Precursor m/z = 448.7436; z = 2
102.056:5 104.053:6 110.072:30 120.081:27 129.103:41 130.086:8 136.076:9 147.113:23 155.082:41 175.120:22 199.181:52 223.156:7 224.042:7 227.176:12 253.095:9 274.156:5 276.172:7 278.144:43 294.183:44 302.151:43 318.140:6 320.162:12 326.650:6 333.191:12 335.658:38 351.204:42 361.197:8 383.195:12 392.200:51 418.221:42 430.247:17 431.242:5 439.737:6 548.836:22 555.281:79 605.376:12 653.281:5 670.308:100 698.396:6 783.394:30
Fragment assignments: 110.072 is Imm-H | 175.120 is y1 | 199.181 is a2 | 227.176 is b2 | 253.095 is int(DH) | 278.144 is y4++ | 326.650 is y5-H2O++ | 335.658 is y5++ | 361.197 is y2 | 383.195 is y6-H2O++ | 392.200 is y6++ | 418.221 is y3 | 439.737 is precursor-H2O++ | 555.281 is y4 | 653.281 is y5-NH3 | 670.308 is y5 | 783.394 is y6
Best hit: LLDHGWR, high, 99%
PTMs: none
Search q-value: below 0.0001
Protein match: NAD(P)-binding domain-containing protein (DVU_0082, Q72FY1)
Position in protein: 28-34
Species: Nitratidesulfovibrio vulgaris
Residues whose order the peaks leave open: none

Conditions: Species in the dataset: Nitratidesulfovibrio vulgaris str. Hildenborough and Methanococcus maripaludis S2. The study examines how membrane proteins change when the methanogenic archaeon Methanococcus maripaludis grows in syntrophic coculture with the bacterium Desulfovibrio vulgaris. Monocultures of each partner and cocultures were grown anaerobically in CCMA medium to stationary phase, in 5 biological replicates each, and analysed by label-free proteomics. Sample conditions: material: whole cells; medium: CCMA medium, anaerobic, 37 °C; time: stationary phase. Enzyme used for proteolysis: trypsin. Note that the data were acquired on Orbitrap Exploris 480 with HCD fragmentation.